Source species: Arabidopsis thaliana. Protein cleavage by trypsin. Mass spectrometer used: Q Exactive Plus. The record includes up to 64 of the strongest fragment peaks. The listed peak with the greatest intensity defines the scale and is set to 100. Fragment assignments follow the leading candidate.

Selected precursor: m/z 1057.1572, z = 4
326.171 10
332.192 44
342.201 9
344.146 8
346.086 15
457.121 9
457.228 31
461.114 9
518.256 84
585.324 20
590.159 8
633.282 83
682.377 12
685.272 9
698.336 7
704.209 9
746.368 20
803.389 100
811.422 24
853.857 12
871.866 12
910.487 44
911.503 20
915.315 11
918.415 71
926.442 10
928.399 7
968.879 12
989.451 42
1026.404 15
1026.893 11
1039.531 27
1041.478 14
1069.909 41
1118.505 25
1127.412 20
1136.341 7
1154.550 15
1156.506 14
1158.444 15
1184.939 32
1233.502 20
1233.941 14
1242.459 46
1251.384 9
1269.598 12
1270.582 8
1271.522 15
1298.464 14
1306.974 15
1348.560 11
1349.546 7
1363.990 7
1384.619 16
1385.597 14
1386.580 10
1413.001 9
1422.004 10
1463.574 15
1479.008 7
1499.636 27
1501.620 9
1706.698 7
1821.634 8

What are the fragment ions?
y4	332.192
y6	518.256
y7	633.282
y8	746.368
y9	803.389
y10	918.415
y11	989.451
y12	1118.505
y14	1348.560
y15	1463.574
y17	1706.698
y17²⁺	853.857
y19²⁺	968.879
y20²⁺	1026.404
y21²⁺	1069.909
y22²⁺	1127.412
y23²⁺	1184.939
y24²⁺	1242.459
y25²⁺	1306.974
y26²⁺	1363.990
y28²⁺	1479.008
b3	342.201
b4	457.228
b5	585.324
b6	682.377
b7	811.422
b8	910.487
b9	1039.531
b10	1154.550
b11	1269.598
b12	1384.619
b13	1499.636
b15²⁺	871.866
y24-NH3²⁺	1233.941
y25-NH3²⁺	1298.464
y27-NH3²⁺	1413.001
int(PEV)	326.171
int(DLD)	344.146
int(DDD)	346.086
int(DDDD)	461.114

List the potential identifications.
{"IDLDKPEVEDDDDNEDDDSDDDDKDDDEADGLDGEAGGK": "high"}

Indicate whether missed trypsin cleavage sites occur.
1 missed: after K24.